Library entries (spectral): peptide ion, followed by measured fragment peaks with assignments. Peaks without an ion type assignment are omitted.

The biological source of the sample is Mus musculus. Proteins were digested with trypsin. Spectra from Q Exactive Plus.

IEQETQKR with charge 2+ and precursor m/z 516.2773
84.045 (I=6) = immonium E-H2O
84.081 (I=18) = immonium K-NH3
86.097 (I=100) = immonium L/I
101.072 (I=19) = immonium Q
102.056 (I=8) = immonium E
112.087 (I=5) = immonium R-NH3
175.120 (I=35) = y1
215.140 (I=52) = a2
240.100 (I=5) = internal EQ-H2O
243.133 (I=35) = b2
258.109 (I=7) = internal EQ
303.212 (I=5) = y2
431.272 (I=8) = y3
532.321 (I=27) = y4
661.364 (I=35) = y5
772.396 (I=9) = y6-NH3
789.422 (I=53) = y6
918.463 (I=27) = y7
P(correct): 99%

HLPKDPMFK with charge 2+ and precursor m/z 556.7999
84.081 (I=20) = immonium K-NH3
86.097 (I=45) = immonium L/I
88.039 (I=2) = immonium D
110.072 (I=48) = immonium H
120.081 (I=11) = immonium F
129.102 (I=28) = y1-H2O
130.086 (I=8) = y1-NH3
147.113 (I=14) = y1
201.103 (I=4) = internal PM-CO
223.155 (I=100) = a2
226.155 (I=7) = internal PK
229.100 (I=7) = internal PM
244.129 (I=2) = internal KD
251.150 (I=99) = b2
294.181 (I=17) = y2
341.182 (I=11) = internal PKD
522.274 (I=61) = y4
569.274 (I=6) = internal PKDPM
591.323 (I=5) = b5
637.300 (I=7) = y5
716.343 (I=12) = internal PKDPMF
765.395 (I=2) = y6
844.435 (I=2) = y7-H2O
862.446 (I=69) = y7
P(correct): 99%